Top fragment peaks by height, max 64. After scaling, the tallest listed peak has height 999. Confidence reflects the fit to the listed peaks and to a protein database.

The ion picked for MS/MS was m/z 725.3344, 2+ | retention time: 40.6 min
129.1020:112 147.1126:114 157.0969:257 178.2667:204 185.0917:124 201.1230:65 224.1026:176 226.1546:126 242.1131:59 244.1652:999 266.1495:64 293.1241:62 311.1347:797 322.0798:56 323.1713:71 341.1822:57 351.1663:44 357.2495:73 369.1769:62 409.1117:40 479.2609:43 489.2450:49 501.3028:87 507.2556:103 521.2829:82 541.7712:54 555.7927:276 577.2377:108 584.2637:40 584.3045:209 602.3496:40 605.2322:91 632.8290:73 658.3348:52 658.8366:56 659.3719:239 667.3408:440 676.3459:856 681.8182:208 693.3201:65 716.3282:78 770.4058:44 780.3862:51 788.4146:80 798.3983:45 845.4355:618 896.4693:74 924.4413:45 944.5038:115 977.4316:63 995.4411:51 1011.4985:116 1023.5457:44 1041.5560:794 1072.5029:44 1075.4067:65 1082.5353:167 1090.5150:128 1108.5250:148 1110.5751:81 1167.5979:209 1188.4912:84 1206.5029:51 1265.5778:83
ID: SPGS[Phospho]PVGEGTGSLPK
Certainty: near certain
Elemental formula: C58H97N16O25P
Theoretical neutral mass: 1448.6548 Da
Precursor mass error: -0.4 ppm
Explained intensity: 80%
Cleavages seen: 13 of 14
Protein match: Alpha-adducin (ADD1, A0A096NZ36)
Protein positions: 355-369
Neutral mass: 1448.654 Da
Peak identities:
129.1020 112 y1-18
147.1126 114 y1
157.0969 257 a2
178.2667 204 unknown
185.0917 124 b2
201.1230 65 internal SL
224.1026 176 b3-18
226.1546 126 y2-18
242.1131 59 b3
244.1652 999 y2
266.1495 64 unknown
293.1241 62 unknown
311.1347 797 b4-98
322.0798 56 internal PGS[Phospho]
323.1713 71 unknown
341.1822 57 unknown
351.1663 44 unknown
357.2495 73 y3
369.1769 62 unknown
409.1117 40 b4
479.2609 43 unknown
489.2450 49 unknown
501.3028 87 y5
507.2556 103 b6-98
521.2829 82 y11^2
541.7712 54 unknown
555.7927 276 y12-98^2
577.2377 108 a6
584.2637 40 unknown
584.3045 209 y13-98^2
602.3496 40 y6
605.2322 91 b6
632.8290 73 y14-98^2
658.3348 52 unknown
658.8366 56 unknown
659.3719 239 y7
667.3408 440 unknown
676.3459 856 precursor-98^2
681.8182 208 y14^2
693.3201 65 b8-98
716.3282 78 precursor-18^2
770.4058 44 y8-18
780.3862 51 unknown
788.4146 80 y8
798.3983 45 unknown
845.4355 618 y9
896.4693 74 unknown
924.4413 45 unknown
944.5038 115 y10
977.4316 63 unknown
995.4411 51 b12-98
1011.4985 116 unknown
1023.5457 44 y11-18
1041.5560 794 y11
1072.5029 44 unknown
1075.4067 65 b12-18
1082.5353 167 unknown
1090.5150 128 unknown
1108.5250 148 b13-98
1110.5751 81 y12-98
1167.5979 209 y13-98
1188.4912 84 b13-18
1206.5029 51 b13
1265.5778 83 y13

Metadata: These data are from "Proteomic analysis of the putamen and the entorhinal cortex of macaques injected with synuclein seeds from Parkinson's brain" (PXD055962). Sample conditions: organism: Papio (baboon). Cleaved with trypsin. Precursors were fragmented using HCD; instrument: Orbitrap Fusion Lumos.